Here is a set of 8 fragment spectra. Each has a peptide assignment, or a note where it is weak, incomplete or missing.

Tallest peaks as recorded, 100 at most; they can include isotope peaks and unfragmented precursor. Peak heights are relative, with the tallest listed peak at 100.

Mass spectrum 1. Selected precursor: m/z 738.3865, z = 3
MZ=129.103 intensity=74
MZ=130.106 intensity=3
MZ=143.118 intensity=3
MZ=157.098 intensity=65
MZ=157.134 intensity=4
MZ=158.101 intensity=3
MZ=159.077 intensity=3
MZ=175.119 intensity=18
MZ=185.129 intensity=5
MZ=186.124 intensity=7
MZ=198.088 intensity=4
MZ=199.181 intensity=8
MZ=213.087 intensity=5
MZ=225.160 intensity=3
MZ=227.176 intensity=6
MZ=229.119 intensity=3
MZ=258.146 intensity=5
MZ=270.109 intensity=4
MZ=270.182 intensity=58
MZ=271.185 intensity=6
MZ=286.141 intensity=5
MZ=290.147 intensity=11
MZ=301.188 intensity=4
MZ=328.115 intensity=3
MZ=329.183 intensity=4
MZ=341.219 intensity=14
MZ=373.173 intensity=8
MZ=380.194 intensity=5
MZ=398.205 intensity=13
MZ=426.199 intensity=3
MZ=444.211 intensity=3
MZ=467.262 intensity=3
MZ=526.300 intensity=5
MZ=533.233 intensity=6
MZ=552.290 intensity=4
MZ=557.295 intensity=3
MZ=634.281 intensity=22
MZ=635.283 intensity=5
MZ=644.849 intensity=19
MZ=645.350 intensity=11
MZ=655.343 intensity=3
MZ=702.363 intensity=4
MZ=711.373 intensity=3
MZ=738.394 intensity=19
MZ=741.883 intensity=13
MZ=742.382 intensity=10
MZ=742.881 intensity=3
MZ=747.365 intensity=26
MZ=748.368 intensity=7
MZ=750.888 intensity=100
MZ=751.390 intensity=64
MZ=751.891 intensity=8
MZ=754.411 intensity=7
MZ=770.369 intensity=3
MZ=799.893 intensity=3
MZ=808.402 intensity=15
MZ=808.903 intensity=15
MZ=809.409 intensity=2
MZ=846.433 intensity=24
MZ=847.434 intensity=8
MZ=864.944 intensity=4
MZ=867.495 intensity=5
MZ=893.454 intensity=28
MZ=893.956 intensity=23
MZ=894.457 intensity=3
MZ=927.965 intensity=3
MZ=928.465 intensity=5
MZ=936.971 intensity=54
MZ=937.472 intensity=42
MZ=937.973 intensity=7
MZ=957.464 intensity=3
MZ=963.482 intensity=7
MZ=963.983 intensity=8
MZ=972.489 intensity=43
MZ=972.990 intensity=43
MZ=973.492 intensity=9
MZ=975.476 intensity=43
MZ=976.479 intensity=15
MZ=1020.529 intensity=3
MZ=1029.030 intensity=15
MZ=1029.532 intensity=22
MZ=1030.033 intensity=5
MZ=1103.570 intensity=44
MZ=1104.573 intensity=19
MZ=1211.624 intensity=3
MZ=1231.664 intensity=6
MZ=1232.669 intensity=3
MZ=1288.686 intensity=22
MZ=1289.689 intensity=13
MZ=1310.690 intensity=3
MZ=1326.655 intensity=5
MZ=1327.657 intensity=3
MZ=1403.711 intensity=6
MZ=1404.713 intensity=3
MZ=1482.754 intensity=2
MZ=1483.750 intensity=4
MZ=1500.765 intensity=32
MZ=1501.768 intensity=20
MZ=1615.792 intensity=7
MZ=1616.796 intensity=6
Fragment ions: 175.12 -> y1 +R | 290.15 -> y2 +D | 533.23 -> y4 +NE | 634.28 -> y5 +T | 747.37 -> y6 +I | 846.43 -> y7 +V | 975.48 -> y8 +E | 1103.57 -> y9 +K | 552.29 -> y9(2+) | 1231.66 -> y10 +K | 1288.69 -> y11 +G | 644.85 -> y11(2+) | 1403.71 -> y12 +D | 702.36 -> y12(2+) | 1500.77 -> y13 +P | 750.89 -> y13(2+) | 1615.79 -> y14 +D | 808.40 -> y14(2+) | 864.94 -> y15(2+) +I | 893.45 -> y16(2+) +G | 936.97 -> y17(2+) +S | 972.49 -> y18(2+) +A | 1029.03 -> y19(2+) +L | 957.46 -> y8-18 | 1482.75 -> y13-18 | 1483.75 -> y13-17 | 741.88 -> y13-18(2+) | 799.89 -> y14-17(2+) | 927.97 -> y17-18(2+) | 928.47 -> y17-17(2+) | 963.48 -> b10-18 | 157.13 -> internal LA-28 | 159.08 -> internal AS | 185.13 -> internal LA | 186.12 -> internal GK | 213.09 -> internal DP | 229.12 -> internal ID | 258.15 -> internal KE | 270.11 -> internal PDG | 286.14 -> internal GID | 328.12 -> internal DPD | 329.18 -> internal ITN | 373.17 -> internal SGID | 398.21 -> internal PDGK | 526.30 -> internal PDGKK | 655.34 -> internal PDGKKE | 635.28 -> y5 13C | 645.35 -> y11(2+) 13C | 742.38 -> y13-18(2+) 13C | 742.88 -> y13-18(2+) 13C2 | 748.37 -> y6 13C | 751.39 -> y13(2+) 13C | 751.89 -> y13(2+) 13C2 | 808.90 -> y14(2+) 13C | 809.41 -> y14(2+) 13C2 | 847.43 -> y7 13C | 893.96 -> y16(2+) 13C | 894.46 -> y16(2+) 13C2 | 937.47 -> y17(2+) 13C | 937.97 -> y17(2+) 13C2 | 972.99 -> y18(2+) 13C | 973.49 -> y18(2+) 13C2 | 976.48 -> y8 13C | 1029.53 -> y19(2+) 13C | 1030.03 -> y19(2+) 13C2 | 1104.57 -> y9 13C | 1232.67 -> y10 13C | 1289.69 -> y11 13C | 1404.71 -> y12 13C | 1501.77 -> y13 13C | 1616.80 -> y14 13C
Candidate peptides: {"(+42.01)-ILASGIDPDGKKEVITNEDR via the M+1 peak": "99%"}
PTMs: acetylation on the N-terminus
Molecular formula: C94H158N26O35
Bond coverage: 18 of 19

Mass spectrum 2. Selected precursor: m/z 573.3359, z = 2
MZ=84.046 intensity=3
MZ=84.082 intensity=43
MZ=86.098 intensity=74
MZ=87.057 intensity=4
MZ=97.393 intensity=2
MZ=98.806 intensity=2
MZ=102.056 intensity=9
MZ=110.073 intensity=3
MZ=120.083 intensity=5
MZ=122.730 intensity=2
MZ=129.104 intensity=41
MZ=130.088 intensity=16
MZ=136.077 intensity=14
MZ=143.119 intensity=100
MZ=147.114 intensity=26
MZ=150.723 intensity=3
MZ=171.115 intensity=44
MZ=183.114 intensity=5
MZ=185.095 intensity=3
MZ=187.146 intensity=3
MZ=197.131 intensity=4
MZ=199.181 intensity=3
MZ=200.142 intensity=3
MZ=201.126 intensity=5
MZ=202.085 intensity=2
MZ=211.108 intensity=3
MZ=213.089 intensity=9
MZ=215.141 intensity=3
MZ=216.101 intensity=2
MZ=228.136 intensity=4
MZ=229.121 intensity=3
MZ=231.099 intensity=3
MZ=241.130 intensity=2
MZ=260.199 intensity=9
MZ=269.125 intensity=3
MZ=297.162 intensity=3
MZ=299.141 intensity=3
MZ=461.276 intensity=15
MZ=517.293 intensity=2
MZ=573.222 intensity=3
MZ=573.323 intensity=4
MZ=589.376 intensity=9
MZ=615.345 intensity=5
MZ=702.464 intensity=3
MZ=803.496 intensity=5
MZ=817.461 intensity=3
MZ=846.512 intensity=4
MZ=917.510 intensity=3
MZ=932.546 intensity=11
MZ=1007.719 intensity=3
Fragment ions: 147.11 -> y1 +K | 260.20 -> y2 +I | 461.28 -> y4 +NS | 589.38 -> y5 +K | 702.46 -> y6 +L | 803.50 -> y7 +T | 932.55 -> y8 +E | 129.10 -> y1-18 | 130.09 -> y1-17 | 84.05 -> imm E-18 | 84.08 -> imm K-17 | 86.10 -> imm L/I | 87.06 -> imm N | 102.06 -> imm E
Candidate peptides: {"(+42.01)-AVETLKNSIK via the M+1 peak": "99%"}
PTMs: acetylation on the N-terminus
Molecular formula: C50H89N13O17
Bond coverage: 7 of 9

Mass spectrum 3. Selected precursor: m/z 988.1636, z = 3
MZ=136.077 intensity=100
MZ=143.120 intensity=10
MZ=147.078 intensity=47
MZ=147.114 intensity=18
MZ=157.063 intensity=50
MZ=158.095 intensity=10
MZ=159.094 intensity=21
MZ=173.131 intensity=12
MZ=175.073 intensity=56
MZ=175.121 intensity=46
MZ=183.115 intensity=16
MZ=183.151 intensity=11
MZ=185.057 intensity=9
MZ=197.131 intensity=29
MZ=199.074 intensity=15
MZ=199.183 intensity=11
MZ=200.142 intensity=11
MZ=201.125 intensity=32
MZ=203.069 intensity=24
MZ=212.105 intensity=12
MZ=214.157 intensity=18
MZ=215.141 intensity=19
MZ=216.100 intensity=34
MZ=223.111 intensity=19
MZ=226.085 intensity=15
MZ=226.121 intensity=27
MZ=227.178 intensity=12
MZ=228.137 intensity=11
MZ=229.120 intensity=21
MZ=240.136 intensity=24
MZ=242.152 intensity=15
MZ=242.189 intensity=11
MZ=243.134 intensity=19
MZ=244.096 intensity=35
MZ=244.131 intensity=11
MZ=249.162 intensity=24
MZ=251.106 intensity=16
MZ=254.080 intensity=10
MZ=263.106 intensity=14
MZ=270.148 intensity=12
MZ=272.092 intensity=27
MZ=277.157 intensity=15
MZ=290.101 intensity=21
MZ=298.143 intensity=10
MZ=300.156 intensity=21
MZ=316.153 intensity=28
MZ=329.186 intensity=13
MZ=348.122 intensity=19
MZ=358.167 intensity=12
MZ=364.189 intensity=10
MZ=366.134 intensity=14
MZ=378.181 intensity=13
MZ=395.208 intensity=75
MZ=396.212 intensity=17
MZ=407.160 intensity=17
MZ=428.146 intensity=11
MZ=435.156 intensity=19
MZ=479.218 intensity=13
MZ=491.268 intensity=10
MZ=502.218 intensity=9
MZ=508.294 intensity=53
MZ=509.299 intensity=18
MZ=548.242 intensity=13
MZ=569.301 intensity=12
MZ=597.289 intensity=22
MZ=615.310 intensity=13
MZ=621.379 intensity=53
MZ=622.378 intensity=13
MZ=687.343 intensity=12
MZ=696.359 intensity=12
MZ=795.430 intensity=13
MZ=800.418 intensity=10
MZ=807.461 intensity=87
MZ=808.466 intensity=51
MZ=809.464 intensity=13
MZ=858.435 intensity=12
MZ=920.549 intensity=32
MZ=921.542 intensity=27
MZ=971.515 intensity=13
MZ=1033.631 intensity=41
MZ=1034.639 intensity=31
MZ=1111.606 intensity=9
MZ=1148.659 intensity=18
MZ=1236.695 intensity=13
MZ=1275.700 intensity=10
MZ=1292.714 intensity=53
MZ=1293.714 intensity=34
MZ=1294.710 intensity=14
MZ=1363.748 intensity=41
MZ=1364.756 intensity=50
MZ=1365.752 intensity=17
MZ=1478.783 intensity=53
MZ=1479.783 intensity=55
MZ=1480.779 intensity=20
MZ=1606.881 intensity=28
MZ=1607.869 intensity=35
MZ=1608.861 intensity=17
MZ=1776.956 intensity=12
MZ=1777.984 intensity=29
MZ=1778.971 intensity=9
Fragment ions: none
Candidate peptides: no confident match

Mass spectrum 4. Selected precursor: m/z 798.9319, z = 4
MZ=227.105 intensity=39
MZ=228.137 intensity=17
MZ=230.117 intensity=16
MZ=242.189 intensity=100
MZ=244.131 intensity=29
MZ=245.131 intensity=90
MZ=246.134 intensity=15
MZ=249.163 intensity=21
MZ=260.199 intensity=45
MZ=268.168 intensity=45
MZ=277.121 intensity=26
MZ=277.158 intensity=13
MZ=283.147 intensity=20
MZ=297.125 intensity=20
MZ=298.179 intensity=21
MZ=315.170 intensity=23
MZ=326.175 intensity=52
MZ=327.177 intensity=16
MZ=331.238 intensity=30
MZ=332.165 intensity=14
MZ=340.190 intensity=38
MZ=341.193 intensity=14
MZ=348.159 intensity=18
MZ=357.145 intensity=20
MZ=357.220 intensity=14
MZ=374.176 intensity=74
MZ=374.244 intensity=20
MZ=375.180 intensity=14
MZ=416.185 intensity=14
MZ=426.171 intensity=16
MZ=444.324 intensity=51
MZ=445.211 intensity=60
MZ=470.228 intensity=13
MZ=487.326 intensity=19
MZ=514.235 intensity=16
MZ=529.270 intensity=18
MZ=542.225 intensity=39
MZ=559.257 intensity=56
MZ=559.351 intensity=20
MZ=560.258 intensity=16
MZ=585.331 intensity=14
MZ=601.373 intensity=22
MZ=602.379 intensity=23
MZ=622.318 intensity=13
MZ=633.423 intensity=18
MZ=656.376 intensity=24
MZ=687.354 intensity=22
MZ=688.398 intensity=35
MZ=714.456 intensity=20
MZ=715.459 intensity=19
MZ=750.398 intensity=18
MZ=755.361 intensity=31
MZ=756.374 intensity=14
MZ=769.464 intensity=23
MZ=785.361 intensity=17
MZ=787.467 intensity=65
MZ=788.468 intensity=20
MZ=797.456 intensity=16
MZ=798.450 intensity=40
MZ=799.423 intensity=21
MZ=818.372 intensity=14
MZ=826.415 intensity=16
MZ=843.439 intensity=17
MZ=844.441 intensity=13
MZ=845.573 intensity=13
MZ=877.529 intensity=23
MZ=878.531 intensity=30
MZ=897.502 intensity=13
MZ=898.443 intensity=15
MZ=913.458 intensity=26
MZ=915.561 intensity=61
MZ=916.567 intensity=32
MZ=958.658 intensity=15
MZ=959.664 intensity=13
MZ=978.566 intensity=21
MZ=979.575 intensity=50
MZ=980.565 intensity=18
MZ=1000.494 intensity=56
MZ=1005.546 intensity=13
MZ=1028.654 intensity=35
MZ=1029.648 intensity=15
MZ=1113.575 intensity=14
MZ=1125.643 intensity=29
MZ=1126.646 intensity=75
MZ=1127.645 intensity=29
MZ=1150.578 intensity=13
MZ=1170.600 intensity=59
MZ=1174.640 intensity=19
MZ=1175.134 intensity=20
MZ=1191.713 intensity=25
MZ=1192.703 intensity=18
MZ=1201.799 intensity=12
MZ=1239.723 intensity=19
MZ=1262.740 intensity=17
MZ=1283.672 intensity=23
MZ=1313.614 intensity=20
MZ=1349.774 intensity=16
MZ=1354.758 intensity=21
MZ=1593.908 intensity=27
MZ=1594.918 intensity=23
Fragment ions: none
Candidate peptides: none found

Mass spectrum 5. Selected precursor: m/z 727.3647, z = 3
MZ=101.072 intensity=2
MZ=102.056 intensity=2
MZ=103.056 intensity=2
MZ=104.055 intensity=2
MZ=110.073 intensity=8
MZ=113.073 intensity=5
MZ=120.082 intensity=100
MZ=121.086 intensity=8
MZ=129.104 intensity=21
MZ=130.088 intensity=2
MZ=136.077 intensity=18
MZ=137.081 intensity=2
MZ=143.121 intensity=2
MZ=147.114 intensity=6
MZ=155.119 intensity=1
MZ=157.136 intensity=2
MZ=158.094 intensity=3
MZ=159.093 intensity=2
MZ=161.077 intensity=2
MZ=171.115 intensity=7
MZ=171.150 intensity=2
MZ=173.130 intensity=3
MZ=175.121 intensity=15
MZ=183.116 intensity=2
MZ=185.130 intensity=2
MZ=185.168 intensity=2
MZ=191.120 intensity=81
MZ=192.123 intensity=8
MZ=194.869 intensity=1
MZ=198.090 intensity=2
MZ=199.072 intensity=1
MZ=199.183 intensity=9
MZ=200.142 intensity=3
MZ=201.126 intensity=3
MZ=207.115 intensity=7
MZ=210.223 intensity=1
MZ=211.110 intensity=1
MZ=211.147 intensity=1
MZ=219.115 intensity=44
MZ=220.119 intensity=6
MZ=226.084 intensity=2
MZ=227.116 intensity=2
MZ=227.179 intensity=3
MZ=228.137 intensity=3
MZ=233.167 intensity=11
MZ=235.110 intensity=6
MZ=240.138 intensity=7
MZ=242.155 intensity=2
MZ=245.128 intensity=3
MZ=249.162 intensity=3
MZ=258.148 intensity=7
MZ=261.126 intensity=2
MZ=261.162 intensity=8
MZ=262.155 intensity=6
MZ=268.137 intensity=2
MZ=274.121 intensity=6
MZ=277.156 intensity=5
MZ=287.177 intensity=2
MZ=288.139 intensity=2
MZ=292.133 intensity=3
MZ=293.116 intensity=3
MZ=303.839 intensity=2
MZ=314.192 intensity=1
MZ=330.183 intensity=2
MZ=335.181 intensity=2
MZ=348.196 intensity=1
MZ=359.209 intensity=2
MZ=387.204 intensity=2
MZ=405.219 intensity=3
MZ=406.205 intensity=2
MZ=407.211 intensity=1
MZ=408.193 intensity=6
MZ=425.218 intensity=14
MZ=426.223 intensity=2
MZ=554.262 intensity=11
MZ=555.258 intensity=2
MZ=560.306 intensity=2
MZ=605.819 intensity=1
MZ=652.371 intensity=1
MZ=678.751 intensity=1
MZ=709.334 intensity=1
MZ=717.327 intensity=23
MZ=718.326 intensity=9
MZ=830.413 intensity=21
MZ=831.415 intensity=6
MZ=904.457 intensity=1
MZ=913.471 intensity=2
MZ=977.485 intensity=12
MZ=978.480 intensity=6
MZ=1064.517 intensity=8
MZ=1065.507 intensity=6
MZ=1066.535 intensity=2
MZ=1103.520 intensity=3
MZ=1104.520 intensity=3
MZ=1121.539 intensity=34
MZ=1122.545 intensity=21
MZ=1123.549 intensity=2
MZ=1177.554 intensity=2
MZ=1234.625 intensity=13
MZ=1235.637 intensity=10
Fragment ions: none
Candidate peptides: no peptide assigned

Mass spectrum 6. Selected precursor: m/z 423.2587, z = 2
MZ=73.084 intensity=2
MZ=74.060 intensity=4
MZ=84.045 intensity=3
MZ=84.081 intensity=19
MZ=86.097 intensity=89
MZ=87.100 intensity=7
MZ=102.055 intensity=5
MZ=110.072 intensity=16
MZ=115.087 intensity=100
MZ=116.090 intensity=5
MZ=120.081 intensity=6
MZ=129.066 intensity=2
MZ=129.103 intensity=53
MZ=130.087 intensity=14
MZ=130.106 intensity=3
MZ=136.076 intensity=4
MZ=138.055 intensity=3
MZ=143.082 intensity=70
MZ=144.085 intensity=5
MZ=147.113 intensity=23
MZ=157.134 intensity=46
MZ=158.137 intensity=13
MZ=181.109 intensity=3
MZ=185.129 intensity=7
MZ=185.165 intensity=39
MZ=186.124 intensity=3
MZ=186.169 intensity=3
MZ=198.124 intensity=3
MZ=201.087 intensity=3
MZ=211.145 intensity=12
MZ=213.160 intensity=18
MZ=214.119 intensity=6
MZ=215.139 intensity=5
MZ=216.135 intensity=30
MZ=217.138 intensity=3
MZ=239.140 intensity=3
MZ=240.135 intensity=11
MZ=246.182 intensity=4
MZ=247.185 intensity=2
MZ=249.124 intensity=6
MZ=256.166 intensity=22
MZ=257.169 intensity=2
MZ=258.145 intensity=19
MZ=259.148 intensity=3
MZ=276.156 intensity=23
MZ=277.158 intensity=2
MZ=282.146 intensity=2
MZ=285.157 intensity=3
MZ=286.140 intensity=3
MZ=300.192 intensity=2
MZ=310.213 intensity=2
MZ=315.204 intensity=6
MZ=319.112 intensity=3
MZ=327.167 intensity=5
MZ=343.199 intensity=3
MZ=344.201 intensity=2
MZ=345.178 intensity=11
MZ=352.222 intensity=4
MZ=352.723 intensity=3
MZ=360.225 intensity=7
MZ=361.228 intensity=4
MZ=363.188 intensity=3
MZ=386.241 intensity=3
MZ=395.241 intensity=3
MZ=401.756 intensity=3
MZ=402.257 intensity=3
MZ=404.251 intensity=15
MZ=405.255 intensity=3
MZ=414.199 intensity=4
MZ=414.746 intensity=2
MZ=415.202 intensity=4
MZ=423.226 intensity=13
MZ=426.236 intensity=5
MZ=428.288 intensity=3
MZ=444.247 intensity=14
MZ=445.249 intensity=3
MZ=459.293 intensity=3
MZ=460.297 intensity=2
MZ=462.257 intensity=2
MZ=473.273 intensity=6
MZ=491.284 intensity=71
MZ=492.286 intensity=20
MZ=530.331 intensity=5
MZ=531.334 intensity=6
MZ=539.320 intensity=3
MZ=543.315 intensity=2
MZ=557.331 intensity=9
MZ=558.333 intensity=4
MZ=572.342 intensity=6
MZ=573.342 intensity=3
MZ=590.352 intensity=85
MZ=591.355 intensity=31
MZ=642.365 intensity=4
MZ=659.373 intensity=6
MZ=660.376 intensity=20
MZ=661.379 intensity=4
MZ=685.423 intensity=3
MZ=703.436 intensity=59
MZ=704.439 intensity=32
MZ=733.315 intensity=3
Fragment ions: 147.11 -> y1 +K | 276.16 -> y2 +E | 404.25 -> y3 +K | 491.28 -> y4 +S | 590.35 -> y5 +V | 703.44 -> y6 +L | 352.22 -> y6(2+) | 129.10 -> y1-18 | 130.09 -> y1-17 | 258.15 -> y2-18 | 386.24 -> y3-18 | 473.27 -> y4-18 | 572.34 -> y5-18 | 685.42 -> y6-18 | 300.19 -> internal LVS | 315.20 -> internal VSK | 327.17 -> internal SKE-18 | 345.18 -> internal SKE | 428.29 -> internal LVSK | 444.25 -> internal VSKE | 84.05 -> imm E-18 | 84.08 -> imm K-17 | 86.10 -> imm L/I | 102.06 -> imm E | 87.10 -> imm L/I 13C | 130.11 -> y1-18 13C | 259.15 -> y2-18 13C | 277.16 -> y2 13C | 352.72 -> y6(2+) 13C | 405.26 -> y3 13C | 445.25 -> internal VSKE 13C | 492.29 -> y4 13C | 573.34 -> y5-18 13C | 591.36 -> y5 13C | 704.44 -> y6 13C
Candidate peptides: {"(+42.01)-VLVSKEK via the M+1 peak": "90%"}
PTMs: acetylation on the N-terminus
Molecular formula: C38H69N9O12
Bond coverage: 6 of 6

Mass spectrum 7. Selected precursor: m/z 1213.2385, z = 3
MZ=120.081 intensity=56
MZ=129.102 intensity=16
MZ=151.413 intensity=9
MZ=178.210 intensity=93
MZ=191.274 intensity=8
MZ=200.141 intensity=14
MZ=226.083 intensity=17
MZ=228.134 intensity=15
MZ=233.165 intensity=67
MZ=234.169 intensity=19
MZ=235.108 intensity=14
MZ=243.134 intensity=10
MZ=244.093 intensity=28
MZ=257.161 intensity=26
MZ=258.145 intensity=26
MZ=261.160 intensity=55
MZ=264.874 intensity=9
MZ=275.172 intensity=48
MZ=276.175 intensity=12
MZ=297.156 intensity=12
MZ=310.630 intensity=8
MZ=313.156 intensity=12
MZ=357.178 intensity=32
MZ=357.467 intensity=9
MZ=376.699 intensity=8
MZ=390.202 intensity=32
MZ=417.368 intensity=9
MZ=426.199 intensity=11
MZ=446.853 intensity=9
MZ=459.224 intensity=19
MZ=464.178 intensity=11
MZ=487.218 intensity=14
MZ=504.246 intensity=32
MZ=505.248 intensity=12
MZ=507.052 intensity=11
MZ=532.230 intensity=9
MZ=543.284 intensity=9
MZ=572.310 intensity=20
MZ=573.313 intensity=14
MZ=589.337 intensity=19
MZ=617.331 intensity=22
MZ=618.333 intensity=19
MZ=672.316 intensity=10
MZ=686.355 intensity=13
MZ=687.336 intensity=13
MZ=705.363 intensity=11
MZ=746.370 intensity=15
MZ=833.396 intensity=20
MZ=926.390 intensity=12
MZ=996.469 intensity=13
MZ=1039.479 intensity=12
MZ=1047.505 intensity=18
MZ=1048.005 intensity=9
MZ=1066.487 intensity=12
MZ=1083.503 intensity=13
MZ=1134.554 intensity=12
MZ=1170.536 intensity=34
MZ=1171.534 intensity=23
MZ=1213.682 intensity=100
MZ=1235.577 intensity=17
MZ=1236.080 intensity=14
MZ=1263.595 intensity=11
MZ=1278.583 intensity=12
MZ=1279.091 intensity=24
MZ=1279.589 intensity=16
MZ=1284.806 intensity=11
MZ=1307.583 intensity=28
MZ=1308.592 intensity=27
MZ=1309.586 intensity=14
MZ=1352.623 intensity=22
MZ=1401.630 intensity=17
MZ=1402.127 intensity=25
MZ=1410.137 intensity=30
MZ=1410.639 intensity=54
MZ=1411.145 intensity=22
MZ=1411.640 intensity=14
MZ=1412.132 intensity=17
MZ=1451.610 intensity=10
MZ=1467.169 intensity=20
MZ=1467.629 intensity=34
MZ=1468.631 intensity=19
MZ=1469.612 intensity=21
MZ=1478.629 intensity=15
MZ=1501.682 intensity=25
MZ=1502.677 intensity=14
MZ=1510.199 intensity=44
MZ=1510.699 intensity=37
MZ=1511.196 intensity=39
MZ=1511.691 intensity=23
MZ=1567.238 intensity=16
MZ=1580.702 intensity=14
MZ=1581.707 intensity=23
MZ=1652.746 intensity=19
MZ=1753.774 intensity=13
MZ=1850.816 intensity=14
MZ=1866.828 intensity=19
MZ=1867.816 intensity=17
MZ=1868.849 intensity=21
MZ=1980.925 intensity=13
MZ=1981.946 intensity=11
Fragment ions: 275.17 -> y2 +QK | 746.37 -> y6 | 833.40 -> y7 +S | 996.47 -> y8 +Y | 1083.50 -> y9 +S | 1170.54 -> y10 +S | 1307.58 -> y11 +H | 1467.63 -> y12 +C(+57.02) | 1580.70 -> y13 +L | 1980.93 -> y17 | 1047.51 -> y18(2+) +L | 1235.58 -> y21(2+) +NFD | 1279.09 -> y22(2+) +S | 1352.62 -> y23(2+) +F | 1410.14 -> y24(2+) +D | 1510.20 -> y26(2+) +SI | 261.16 -> b2 +FL | 390.20 -> b3 +E | 504.25 -> b4 +N | 617.33 -> b5 +L | 1567.24 -> b27(2+) | 129.10 -> y1-18 | 257.16 -> y2-18 | 258.15 -> y2-17 | 243.13 -> y4-18(2+) | 1066.49 -> y9-17 | 1850.82 -> y16-17 | 1401.63 -> y24-17(2+) | 1501.68 -> y26-17(2+) | 487.22 -> b4-17 | 686.36 -> b6-18 | 687.34 -> b6-17 | 1263.60 -> b11-17 | 233.17 -> a2 | 589.34 -> a5 | 200.14 -> internal NL-28 | 226.08 -> internal EN-18 | 228.13 -> internal NL | 235.11 -> internal FS | 244.09 -> internal EN | 357.18 -> internal LEN | 464.18 -> internal DFSN | 120.08 -> imm F | 234.17 -> a2 13C | 276.18 -> y2 13C | 505.25 -> b4 13C | 618.33 -> b5 13C | 1048.01 -> y18(2+) 13C | 1171.53 -> y10 13C | 1236.08 -> y21(2+) 13C | 1279.59 -> y22(2+) 13C | 1308.59 -> y11 13C | 1309.59 -> y11 13C2 | 1402.13 -> y24-17(2+) 13C | 1410.64 -> y24(2+) 13C | 1411.15 -> y24(2+) 13C2 | 1411.64 -> y24(2+) 13C3 | 1468.63 -> y12 13C | 1469.61 -> y12 13C2 | 1510.70 -> y26(2+) 13C | 1511.20 -> y26(2+) 13C2 | 1511.69 -> y26(2+) 13C3 | 1581.71 -> y13 13C | 1981.95 -> y17 13C
Candidate peptides: {"FLENLSIDFSNFDLLN(+0.98)TALC(+57.02)HSSYSNELDQK via the M+2 peak": "55%", "FLENLSIDFSN(+0.98)FDLLNTALC(+57.02)HSSYSNELDQK via the M+2 peak": "40%"}
Too few site-determining ions to place the modification firmly.

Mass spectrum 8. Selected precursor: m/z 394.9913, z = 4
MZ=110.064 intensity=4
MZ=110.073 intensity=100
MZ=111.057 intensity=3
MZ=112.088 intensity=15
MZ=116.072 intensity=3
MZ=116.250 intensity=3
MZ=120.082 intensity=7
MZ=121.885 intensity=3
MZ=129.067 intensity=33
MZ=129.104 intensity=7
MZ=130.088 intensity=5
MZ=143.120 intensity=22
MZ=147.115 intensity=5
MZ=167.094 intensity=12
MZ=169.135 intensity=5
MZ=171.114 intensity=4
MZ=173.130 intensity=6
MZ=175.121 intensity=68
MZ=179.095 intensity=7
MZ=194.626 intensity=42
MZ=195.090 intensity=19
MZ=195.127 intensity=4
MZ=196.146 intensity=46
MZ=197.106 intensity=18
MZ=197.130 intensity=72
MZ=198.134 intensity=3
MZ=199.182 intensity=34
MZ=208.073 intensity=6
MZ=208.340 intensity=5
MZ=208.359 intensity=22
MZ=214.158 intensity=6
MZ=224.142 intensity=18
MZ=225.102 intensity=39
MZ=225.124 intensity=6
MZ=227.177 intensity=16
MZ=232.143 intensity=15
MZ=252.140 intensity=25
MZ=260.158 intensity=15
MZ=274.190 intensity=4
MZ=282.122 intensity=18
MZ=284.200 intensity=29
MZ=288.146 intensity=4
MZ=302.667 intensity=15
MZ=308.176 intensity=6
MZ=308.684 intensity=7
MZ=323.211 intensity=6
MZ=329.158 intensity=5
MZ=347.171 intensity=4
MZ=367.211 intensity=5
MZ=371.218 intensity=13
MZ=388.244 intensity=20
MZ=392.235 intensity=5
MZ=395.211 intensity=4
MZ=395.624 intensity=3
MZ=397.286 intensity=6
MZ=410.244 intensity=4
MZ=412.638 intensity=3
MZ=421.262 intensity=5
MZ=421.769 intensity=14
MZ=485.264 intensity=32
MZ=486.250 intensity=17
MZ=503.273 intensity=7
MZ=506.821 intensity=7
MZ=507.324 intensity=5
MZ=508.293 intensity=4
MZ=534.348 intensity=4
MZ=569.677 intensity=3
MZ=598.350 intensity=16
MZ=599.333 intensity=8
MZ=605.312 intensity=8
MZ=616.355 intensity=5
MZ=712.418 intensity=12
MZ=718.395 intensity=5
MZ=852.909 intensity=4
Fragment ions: none
Candidate peptides: no peptide assigned

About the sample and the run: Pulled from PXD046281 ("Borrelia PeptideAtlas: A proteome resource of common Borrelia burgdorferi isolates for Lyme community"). This one is from Borreliella burgdorferi.